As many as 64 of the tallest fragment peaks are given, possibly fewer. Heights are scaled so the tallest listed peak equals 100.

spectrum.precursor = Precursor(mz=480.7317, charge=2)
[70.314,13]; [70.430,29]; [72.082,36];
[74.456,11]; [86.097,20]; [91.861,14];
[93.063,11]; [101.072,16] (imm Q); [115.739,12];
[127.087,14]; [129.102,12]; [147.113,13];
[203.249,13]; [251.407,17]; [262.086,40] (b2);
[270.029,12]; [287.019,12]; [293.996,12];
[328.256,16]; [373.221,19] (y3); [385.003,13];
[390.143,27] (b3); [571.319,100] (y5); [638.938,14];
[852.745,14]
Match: M[+15.9949]NQPTPTR [probable, 90%]
Formula: C38H65N13O14S
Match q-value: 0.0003
Residues the ladder does not order: M1-N2, P4-T5, P6-R8

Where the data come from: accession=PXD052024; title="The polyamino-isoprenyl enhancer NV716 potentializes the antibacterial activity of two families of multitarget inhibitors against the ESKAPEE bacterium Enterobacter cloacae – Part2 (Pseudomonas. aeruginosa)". The analysed material came from Pseudomonas aeruginosa BWHPSA046. Digested with trypsin. Instrument = Q Exactive Plus. Fragment m/z values are singly charged equivalents where a charge could be assigned, and as recorded otherwise.